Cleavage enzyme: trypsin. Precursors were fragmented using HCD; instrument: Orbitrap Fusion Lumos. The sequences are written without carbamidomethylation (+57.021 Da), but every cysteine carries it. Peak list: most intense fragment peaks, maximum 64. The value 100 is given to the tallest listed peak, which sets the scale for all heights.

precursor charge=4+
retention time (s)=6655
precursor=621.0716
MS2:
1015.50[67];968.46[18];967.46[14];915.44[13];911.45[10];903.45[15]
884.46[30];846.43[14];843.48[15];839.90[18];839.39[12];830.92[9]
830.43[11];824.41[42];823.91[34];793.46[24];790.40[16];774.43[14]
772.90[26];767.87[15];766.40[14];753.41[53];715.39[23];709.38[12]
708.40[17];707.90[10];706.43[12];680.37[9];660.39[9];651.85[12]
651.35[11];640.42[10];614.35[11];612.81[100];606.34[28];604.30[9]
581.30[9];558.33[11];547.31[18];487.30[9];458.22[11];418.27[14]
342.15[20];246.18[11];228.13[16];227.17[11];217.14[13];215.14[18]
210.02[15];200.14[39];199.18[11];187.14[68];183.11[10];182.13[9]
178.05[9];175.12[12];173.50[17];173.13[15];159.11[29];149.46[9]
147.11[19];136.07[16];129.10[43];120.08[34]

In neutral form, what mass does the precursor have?
Evaluating 4 × (m/z − 1.00728) gives 2480.257 Da.

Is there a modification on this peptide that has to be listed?
None to report.

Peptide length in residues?
The peptide has 22 residues.

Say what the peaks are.
147.11 y1 +K | 246.18 y2 +V | 159.11 y3^2+ +A | 418.27 y4 +T | 547.31 y5 +E | 660.39 y6 +I | 774.43 y7 +N | 715.39 y13^2+ | 772.90 y14^2+ +D | 846.43 y15^2+ +F | 903.45 y16^2+ +N | 790.40 b7 | 911.45 b16^2+ | 129.10 y1-H2O | 606.34 y11-H2O^2+ | 458.22 NIET internal | 120.08 immonium F | 136.07 immonium Y

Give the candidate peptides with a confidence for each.
SVKPYTNFDAERDALNIETAVK
How sure: secure, 99%

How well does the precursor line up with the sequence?
The calculated m/z equals 621.0710; accordingly, the error equals +1.0 ppm.

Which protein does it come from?
Annexin A2 (Anxa2, P07356), residues 26 to 47.